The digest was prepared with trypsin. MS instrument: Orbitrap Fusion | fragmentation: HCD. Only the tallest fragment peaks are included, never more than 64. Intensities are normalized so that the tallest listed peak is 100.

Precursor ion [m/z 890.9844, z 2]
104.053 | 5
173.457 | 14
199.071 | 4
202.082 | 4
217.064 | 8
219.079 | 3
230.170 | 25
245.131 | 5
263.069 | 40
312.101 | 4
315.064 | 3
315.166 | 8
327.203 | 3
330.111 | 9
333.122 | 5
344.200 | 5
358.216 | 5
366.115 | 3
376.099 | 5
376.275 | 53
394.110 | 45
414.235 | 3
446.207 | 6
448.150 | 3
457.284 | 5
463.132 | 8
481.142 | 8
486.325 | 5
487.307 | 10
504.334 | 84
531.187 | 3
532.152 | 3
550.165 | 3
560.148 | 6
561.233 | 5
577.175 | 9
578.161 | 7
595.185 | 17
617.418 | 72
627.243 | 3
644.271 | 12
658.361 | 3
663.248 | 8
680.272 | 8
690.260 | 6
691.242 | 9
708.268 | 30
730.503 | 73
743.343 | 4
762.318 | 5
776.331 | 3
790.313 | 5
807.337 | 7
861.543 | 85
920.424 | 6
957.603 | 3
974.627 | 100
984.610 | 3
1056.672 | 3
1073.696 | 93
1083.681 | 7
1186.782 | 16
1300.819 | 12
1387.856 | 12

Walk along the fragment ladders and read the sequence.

Converting the precursor at m/z 890.9844 (2+) to neutral mass gives 1779.954 Da.

y series read C-terminus first; origin at water plus a proton (19.018):
y1 376.275: +357.257 = K(+229.16)
y2 504.334: +128.059 = Q
y3 617.418: +113.084 = L/I
y4 730.503: +113.085 = L/I
y5 861.543: +131.040 = M
y6 974.627: +113.084 = L/I
y7 1073.696: +99.069 = V
y8 1186.782: +113.086 = L/I
y9 1300.819: +114.037 = N
y10 1387.856: +87.037 = S
MH+ minus the last y ion: 393.11 = a gap of unknown composition

From a start of one proton (1.007), the b ions read from the N-terminal end:
b2 263.069: +262.062 = possibly D + M(+15.99), or M + M
b3 394.110: +131.041 = M
b4 481.142: +87.032 = S
b5 595.185: +114.043 = N
b6 708.268: +113.083 = L/I
b7 807.337: +99.069 = V
b8 920.424: +113.087 = L/I

That gives <gap 262.062>MSNLVLMLLQK[TMT6plex]; these steps do not settle the rest. L is written for L/I.

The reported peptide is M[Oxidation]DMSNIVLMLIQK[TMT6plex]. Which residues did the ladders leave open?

262.062 = M[Oxidation]D (calculated 262.062)
The whole peptide comes to 1779.950 Da, against 1779.954 measured.

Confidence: 98%
Interpreted peaks:
y1: 376.275
y2: 504.334
y3: 617.418
y4: 730.503
y5: 861.543
y6: 974.627
y7: 1073.696
y8: 1186.782
y9: 1300.819
y10: 1387.856
b2: 263.069
b3: 394.110
b4: 481.142
b5: 595.185
b6: 708.268
b7: 807.337
b8: 920.424
y2-H2O: 486.325
y2-NH3: 487.307
y6-NH3: 957.603
y7-NH3: 1056.672
b2-CH4SO: 199.071
b3-CH4SO: 330.111
b3-H2O: 376.099
b4-H2O: 463.132
b5-CH4SO: 531.187
b5-H2O: 577.175
b5-NH3: 578.161
b6-CH4SO: 644.271
b6-H2O: 690.260
b6-NH3: 691.242
b7-CH4SO: 743.343
b7-NH3: 790.313
a3: 366.115
a6: 680.272
SN internal: 202.082
MS internal: 219.079
LM internal: 245.131
SNI internal: 315.166
NIV internal: 327.203
MSN internal: 333.122
VLM internal: 344.200
LML internal: 358.216
SNIV internal: 414.235
MSNI internal: 446.207
DMSN internal: 448.150
IVLM internal: 457.284
imm M: 104.053
tag ion: 230.170